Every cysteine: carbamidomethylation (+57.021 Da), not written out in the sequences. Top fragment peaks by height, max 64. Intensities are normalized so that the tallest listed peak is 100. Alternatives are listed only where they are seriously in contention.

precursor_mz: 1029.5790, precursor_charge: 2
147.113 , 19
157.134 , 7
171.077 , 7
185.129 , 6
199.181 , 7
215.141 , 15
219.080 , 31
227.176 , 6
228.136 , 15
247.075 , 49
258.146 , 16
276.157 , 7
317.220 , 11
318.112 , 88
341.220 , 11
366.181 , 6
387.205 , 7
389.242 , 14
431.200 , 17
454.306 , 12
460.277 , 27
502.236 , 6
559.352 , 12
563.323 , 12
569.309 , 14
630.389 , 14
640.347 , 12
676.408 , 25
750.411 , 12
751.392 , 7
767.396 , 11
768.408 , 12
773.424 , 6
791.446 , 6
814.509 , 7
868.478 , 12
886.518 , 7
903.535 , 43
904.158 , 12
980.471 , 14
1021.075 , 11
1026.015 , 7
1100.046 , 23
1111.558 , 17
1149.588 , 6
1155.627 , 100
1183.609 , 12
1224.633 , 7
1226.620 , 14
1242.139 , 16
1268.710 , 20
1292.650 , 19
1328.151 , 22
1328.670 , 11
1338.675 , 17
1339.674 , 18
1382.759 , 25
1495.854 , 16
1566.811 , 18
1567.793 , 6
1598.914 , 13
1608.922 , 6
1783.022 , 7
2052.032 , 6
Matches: {"KSSFLLNLPEDAIAVAIEK": "very high, 99%"}
Molecular formula: C94H156N22O29
Precursor error: +1.3 ppm
Bonds covered: 12 of 18
Organism: Mus musculus
Order not fixed by the main ion series: K1-F4, P9-D11, A12-I13
Assignments: 147.113: y1, 157.134: AI-28 internal, 185.129: AI internal, 199.181: LL-28 internal, 227.176: LL internal, 228.136: LN internal, 258.146: y2-18, 276.157: y2, 341.220: LLN internal, 389.242: y3, 454.306: LLNL internal, 460.277: y4, 559.352: y5, 563.323: b5, 569.309: y11-18(2+), 630.389: y6, 676.408: b6, 750.411: b14(2+), 773.424: b7-17, 791.446: b15-17(2+), 814.509: y8, 886.518: b8-17, 903.535: b8, 1021.075: precursor-17(2+), 1155.627: y11, 1226.620: b11-18, 1268.710: y12, 1382.759: y13, 1495.854: y14, 1598.914: b15, 1608.922: y15, 1783.022: b17

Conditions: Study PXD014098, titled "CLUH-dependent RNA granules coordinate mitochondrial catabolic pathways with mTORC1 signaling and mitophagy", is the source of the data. The sample derives from Mus musculus. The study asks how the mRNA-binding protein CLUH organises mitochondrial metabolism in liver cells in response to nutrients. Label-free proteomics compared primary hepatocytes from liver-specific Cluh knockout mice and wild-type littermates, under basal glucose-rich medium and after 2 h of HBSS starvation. Protease: trypsin. Data were collected with HCD fragmentation on Q Exactive.